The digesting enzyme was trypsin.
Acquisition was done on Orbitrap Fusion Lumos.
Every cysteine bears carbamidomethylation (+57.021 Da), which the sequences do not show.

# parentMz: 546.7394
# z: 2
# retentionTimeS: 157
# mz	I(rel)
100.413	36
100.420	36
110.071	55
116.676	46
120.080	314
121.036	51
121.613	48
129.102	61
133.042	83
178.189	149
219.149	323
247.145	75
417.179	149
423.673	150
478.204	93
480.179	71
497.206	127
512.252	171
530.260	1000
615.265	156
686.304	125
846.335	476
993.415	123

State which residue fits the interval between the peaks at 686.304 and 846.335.
The gap equals 160.031 and corresponds to cysteine (C) with carbamidomethylation, which has a residue mass of 160.031.

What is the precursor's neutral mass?
1091.464 Da, calculated as (m/z − 1.00728) × 2.

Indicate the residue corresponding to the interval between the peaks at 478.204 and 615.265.
It works out to 137.061, which fits histidine (H) (residue mass 137.059).

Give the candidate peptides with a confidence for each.
VFCAHCGNK
Certainty: 0.99

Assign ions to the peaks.
ion	m/z
Imm-H	110.071
Imm-F	120.080
y1-H2O	129.102
Imm-C(cam)	133.042
a2	219.149
b2	247.145
y7²⁺	423.673
b4	478.204
y8²⁺	497.206
b5	615.265
y6	686.304
y7	846.335
y8	993.415

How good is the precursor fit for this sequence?
Against the calculated m/z of 546.7393, the error is +0.2 ppm.

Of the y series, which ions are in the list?
y6, y7 and y8.

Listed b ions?
b2, b4 and b5.